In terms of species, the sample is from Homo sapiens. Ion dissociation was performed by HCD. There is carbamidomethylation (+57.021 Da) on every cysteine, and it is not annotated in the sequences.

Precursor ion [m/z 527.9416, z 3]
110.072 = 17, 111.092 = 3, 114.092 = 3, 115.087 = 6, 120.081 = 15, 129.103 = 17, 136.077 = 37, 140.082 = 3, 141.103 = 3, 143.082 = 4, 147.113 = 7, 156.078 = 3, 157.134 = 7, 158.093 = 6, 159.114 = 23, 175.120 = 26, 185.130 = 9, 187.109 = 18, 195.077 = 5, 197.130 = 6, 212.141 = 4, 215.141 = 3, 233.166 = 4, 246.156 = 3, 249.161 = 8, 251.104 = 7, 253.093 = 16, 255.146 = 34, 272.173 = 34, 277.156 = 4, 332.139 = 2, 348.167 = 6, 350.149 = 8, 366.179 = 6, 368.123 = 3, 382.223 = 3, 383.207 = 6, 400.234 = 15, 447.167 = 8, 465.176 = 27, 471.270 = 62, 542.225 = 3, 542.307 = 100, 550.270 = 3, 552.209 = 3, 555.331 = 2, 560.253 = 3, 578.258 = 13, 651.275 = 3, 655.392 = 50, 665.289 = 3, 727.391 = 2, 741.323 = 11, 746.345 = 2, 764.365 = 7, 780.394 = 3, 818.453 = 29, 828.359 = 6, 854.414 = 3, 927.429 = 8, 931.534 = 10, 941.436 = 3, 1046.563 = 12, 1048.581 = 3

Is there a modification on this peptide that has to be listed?
The answer is no.

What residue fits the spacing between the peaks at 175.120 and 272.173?
gap=97.053; residue=proline (P); residue mass=97.053

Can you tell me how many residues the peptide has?
Length: 14 residues.

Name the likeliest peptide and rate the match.
1. VSPDHDIYLAAQPR | 99%

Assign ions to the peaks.
- 175.120: y1
- 272.173: y2
- 400.234: y3
- 471.270: y4
- 542.307: y5
- 655.392: y6
- 818.453: y7
- 931.534: y8
- 1046.563: y9
- 187.109: b2
- 651.275: b6
- 764.365: b7
- 927.429: b8
- 158.093: y1-17
- 255.146: y2-17
- 382.223: y3-18
- 383.207: y3-17
- 746.345: b7-18
- 159.114: a2
- 115.087: internal AA-28
- 143.082: internal AA
- 157.134: internal LA-28
- 185.130: internal LA
- 249.161: internal IY-28
- 253.093: internal DH
- 277.156: internal IY
- 350.149: internal PDH
- 366.179: internal HDI
- 368.123: internal DHD
- 465.176: internal PDHD
- 578.258: internal PDHDI
- 741.323: internal PDHDIY
- 110.072: immonium H
- 136.077: immonium Y